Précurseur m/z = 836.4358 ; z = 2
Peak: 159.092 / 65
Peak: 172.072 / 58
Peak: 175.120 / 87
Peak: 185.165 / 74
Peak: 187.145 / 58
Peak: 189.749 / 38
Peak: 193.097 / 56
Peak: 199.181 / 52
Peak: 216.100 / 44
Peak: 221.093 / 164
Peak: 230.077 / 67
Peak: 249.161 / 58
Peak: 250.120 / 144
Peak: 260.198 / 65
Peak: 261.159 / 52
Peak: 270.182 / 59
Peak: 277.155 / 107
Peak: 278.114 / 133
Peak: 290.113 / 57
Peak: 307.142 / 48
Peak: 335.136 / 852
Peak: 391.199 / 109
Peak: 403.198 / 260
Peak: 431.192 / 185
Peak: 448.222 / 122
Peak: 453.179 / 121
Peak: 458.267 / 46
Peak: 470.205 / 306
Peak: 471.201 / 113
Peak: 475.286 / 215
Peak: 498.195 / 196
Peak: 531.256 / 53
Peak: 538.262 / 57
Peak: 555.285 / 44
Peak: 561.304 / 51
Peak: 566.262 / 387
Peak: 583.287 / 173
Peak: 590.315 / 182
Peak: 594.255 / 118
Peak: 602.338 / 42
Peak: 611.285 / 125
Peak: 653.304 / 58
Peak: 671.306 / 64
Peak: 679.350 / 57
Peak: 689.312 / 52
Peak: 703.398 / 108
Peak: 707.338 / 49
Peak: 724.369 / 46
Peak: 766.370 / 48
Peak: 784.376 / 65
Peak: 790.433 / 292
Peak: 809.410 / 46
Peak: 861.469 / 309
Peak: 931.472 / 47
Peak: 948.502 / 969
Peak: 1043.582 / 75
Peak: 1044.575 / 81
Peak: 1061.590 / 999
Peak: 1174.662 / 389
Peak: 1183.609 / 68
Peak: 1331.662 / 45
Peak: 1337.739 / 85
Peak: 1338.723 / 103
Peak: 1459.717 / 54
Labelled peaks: y2 260.198, y4 475.286, y5 590.315, y6 703.398, y7 790.433, y8 861.469, y9 948.502, y10 1061.590, y11 1174.662, y12 1337.739, b2 221.093, b3 335.136, b4 498.195, b5 611.285, b6 724.369, y4-NH3 458.267, y9-NH3 931.472, y10-H2O 1043.582, b5-NH3 594.255, b6-NH3 707.338, a2 193.097, a3 307.142, a4 470.205, a5 583.287, int(GN) 172.072, int(NT) 216.100, int(DN) 230.077, int(YL-CO) 249.161, int(NY-CO) 250.120, int(YL) 277.155, int(NY) 278.114, int(NYL) 391.199, int(GNYL) 448.222
Candidate peptides: {"YGNYLLSASLDNTLK": "very strong, 99%"}
PTMs: none; Chemical formula: C75H118N18O25; Calculated monoisotopic mass: 1670.8516 Da; Backbone bonds with an ion: 11 of 14; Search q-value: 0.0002; Neutral mass: 1670.857 Da

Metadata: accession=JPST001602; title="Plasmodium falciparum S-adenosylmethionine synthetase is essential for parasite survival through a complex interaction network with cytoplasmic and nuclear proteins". Cleavage enzyme: trypsin. Fragmentation was carried out by HCD.